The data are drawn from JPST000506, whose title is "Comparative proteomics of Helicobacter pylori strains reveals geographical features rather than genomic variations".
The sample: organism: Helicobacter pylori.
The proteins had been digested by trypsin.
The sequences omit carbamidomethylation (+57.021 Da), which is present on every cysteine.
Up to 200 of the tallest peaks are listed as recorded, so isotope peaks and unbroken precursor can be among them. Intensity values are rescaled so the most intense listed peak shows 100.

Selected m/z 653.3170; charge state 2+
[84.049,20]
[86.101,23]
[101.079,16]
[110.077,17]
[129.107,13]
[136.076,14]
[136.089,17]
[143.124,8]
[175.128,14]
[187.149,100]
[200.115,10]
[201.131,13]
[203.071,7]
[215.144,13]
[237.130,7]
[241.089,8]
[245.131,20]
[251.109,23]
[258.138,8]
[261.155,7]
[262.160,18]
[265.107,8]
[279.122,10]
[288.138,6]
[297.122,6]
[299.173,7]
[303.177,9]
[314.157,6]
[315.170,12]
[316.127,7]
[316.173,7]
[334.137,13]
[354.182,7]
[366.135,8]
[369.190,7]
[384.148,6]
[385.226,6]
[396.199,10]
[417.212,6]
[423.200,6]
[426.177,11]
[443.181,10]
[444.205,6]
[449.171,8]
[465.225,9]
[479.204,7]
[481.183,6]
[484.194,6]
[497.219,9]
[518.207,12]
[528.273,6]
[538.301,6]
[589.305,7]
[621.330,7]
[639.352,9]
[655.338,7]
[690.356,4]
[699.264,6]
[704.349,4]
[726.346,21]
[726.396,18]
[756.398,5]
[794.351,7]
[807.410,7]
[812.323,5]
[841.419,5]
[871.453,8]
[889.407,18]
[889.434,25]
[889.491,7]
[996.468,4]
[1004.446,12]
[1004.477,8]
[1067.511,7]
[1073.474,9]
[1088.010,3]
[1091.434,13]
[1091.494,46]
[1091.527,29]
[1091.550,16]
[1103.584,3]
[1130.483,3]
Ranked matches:
#1 TLSDYSTYISR, probability 99%
Modified residues: none
Elemental formula: C57H88N14O21
Precursor mass error: -4.1 ppm
Share of listed intensity explained: 34%
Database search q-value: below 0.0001
Protein: Flagellar hook-associated protein 2 (fliD, P96786)
Taxon: Helicobacter pylori
Stretches of unproven order: T1-L2, Y8-I9, S10-R11
Fragment ions: Y immonium 136.076; a2+ 187.149; b2+ 215.144; y2-NH3+ 245.131; y2+ 262.160; SDY internal 366.135; b4+ 417.212; y4+ 538.301; y5-H2O+ 621.330; y5+ 639.352; y6+ 726.396; y7-H2O+ 871.453; y7+ 889.434; y8+ 1004.477; y9-H2O+ 1073.474; y9+ 1091.494